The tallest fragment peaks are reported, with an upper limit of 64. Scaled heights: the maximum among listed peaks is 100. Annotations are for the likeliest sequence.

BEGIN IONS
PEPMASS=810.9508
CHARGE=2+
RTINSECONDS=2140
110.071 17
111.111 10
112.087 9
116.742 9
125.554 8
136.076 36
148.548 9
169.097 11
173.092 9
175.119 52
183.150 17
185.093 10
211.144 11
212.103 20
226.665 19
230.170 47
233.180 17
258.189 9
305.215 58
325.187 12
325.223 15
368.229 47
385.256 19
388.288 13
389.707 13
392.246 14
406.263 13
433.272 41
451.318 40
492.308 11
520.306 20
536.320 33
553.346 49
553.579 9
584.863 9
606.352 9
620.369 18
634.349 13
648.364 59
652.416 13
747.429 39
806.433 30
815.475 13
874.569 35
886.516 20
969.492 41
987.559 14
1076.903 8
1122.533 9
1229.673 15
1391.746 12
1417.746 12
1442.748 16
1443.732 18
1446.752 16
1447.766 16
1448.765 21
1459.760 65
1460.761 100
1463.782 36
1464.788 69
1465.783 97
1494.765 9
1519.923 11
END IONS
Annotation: 175.119 is y1 +R; 385.256 is y3 +PL; 553.346 is y5 +PA; 652.416 is y6 +V; 815.475 is y7 +Y; 886.516 is y8 +A; 987.559 is y9 +T; 1229.673 is y11 +NQ; 392.246 is b1 +[TMTpro]-S; 634.349 is b3 +NQ; 806.433 is b5 +TA; 969.492 is b6 +Y; 368.229 is y3-NH3; 536.320 is y5-NH3; 606.352 is a3; 112.087 is imm. R-NH3; 136.076 is imm. Y; 305.215 is intact tag
Rank 1: [TMTpro]-SNQTAYVPAPLR (almost certain)
Monoisotopic mass: 1619.8956 Da
Share of listed intensity explained: 31%
Bond coverage: 8 of 11
From protein: LIM and calponin homology domains-containing protein 1 (LIMCH1, Q9UPQ0)
Neutral mass: 1619.887 Da
Order not fixed by the main ion series: N2-Q3, P8-A9, P10-L11

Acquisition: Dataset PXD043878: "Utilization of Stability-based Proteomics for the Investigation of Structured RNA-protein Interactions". Sample source (organism): Homo sapiens. Experimental condition: strain: LNCaP; material: nuclear lysate. Cleavage enzyme: trypsin. Spectra were recorded on Orbitrap Exploris 480 using HCD fragmentation.